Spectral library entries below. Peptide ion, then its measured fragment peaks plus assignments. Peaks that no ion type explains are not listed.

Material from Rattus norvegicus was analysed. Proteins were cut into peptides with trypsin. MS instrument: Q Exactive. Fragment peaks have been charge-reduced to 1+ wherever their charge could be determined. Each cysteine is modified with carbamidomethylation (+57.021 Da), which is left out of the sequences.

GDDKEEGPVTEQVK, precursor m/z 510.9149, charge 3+
129.102 = 48 "y1-18"
130.086 = 11 "y1-17"
145.060 = 9 "a2"
147.113 = 21 "y1"
173.055 = 11 "b2"
246.181 = 17 "y2"
356.227 = 11 "y3-18"
357.212 = 18 "y3-17"
359.156 = 31 "int. DDK"
374.240 = 8 "y3"
391.722 = 5 "y7-18^2+"
444.207 = 5 "int. KEEG"
458.223 = 13 "int. VTEQ"
485.270 = 6 "y4-18"
503.281 = 11 "y4"
527.209 = 13 "b5-18"
545.217 = 9 "b5"
604.328 = 100 "y5"
656.252 = 5 "b6-18"
674.260 = 6 "b6"
685.384 = 5 "y6-18"
703.395 = 31 "y6"
713.275 = 19 "b7-18"
731.282 = 63 "b7"
800.449 = 14 "y7"
Confidence: 99%

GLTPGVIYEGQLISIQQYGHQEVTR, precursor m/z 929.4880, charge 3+
254.150 = 46 "b3-18"
256.127 = 6 "int. TPG"
272.160 = 8 "b3"
293.113 = 6 "int. YE"
299.172 = 7 "int. GQL"
315.129 = 6 "int. EGQ"
367.234 = 13 "int. PGVI"
375.235 = 7 "y3"
428.212 = 5 "int. EGQL"
478.193 = 5 "int. YEGQ"
486.270 = 4 "y4-18"
504.274 = 8 "y4"
507.292 = 6 "b6-18"
632.335 = 13 "y5"
659.339 = 10 "int. PGVIYE"
769.393 = 14 "y6"
826.415 = 34 "y7"
989.478 = 30 "y8"
1117.538 = 27 "y9"
1228.570 = 18 "y10-17"
1245.596 = 52 "y10"
1358.682 = 22 "y11"
1428.685 = 6 "y12-17"
1445.709 = 100 "y12"
1558.792 = 40 "y13"
1671.878 = 24 "y14"
1856.951 = 33 "y16"
1985.998 = 17 "y17"
2132.046 = 6 "y18-17"
2149.065 = 33 "y18"
2262.146 = 15 "y19"
Confidence: 99%

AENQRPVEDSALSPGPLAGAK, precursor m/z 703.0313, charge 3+
147.113 = 10 "y1"
155.081 = 9 "int. PG"
169.134 = 9 "int. PV-28"
173.091 = 14 "a2"
185.091 = 6 "int. SP"
197.129 = 6 "int. PV"
200.138 = 6 "y2-18"
201.087 = 13 "b2"
201.123 = 6 "y2-17"
243.109 = 6 "int. NQ"
275.171 = 7 "y3"
346.208 = 12 "y4"
355.713 = 31 "y8^2+"
365.219 = 6 "int. PGPL"
436.255 = 10 "int. PGPLA"
520.243 = 5 "b9^2+"
556.344 = 25 "y6"
563.759 = 8 "b10^2+"
599.285 = 13 "b5"
613.367 = 28 "y7"
710.418 = 100 "y8"
795.406 = 7 "b7"
797.450 = 46 "y9"
924.446 = 7 "b8"
1039.474 = 23 "b9"
1108.503 = 20 "b10-18"
1126.505 = 9 "b10"
1197.558 = 30 "b11"
Confidence: 99%